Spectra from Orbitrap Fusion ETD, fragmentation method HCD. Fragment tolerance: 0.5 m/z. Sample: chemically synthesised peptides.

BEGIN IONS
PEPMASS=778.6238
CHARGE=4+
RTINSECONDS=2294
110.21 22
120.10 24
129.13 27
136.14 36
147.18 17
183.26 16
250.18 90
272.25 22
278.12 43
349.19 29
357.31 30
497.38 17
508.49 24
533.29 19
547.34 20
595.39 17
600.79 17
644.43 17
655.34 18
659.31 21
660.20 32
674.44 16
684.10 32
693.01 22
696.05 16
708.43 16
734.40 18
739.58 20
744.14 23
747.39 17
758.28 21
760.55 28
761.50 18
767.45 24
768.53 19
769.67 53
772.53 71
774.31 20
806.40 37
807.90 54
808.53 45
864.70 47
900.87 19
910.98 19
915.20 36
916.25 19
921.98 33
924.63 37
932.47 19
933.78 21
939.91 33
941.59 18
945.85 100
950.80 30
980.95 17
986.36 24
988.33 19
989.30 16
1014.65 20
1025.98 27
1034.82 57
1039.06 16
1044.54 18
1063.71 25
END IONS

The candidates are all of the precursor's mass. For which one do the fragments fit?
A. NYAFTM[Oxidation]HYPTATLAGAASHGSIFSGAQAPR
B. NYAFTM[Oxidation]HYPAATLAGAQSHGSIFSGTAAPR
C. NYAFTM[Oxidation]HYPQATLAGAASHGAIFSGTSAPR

Selected: B, NYAFTM[Oxidation]HYPAATLAGAQSHGSIFSGTAAPR. Match counts for b and y ions: 14 for A, 24 for B and 14 for C.

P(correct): 99%
Explained peaks: y2 272.25, y7 659.31, y8 806.40, y11 1063.71, y12^2 600.79, y13^2 644.43, y14^2 708.43, y16^2 772.53, y17^2 807.90, y18^2 864.70, y19^2 915.20, y20^2 950.80, y21^2 986.36, y22^2 1034.82, y27^3 921.98, y28^3 945.85, b2 278.12, b3 349.19, b8 1044.54, b12^2 693.01, b22^3 769.67, y5-H2O 497.38, a2 250.18, y15^2 or b6 744.14, parent-H2O^4 774.31, H immonium 110.21, F immonium 120.10, Y immonium 136.14